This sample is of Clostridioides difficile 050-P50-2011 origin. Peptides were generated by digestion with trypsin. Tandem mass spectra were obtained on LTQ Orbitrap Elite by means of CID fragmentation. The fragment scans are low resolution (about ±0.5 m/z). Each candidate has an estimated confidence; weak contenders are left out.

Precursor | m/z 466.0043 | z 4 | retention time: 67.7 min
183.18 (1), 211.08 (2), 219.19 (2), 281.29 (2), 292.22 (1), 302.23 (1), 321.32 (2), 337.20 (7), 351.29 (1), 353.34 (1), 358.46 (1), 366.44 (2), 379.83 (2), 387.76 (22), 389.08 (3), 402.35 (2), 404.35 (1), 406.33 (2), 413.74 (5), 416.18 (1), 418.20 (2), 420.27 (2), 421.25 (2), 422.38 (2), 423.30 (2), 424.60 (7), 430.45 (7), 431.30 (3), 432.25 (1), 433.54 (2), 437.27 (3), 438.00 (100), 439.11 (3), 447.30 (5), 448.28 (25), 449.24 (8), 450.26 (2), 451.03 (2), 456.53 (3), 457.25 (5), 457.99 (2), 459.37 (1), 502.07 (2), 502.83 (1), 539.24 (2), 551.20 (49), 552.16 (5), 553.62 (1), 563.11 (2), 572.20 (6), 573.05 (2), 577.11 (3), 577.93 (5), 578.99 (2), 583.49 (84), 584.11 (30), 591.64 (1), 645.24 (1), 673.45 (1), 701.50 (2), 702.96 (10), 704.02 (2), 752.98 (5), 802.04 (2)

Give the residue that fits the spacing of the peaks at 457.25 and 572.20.
Delta = 114.95; match: aspartate (D) (residue mass 115.03).

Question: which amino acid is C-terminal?
Lysine [K].

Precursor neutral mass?
Computed: 1859.988 Da. Method: (m/z − 1.00728) × 4.

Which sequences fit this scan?
LPFVDESKDAIEKIEK, very strong

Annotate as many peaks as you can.
ion	m/z
y10+++	387.76
y3	389.08
b4	457.25
y14+++	551.20
b5	572.20
b5 iso1	573.05
y15+++	583.49
y12++	702.96

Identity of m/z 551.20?
Ion y14+++ is the peak at m/z 551.20: the last 14 residues (FVDESKDAIEKIEK), charge 3+.

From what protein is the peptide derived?
Ferrous iron transport protein B (feoB, A0A031WEL2), residues 171 to 186; number of other genes with the same peptide: 2.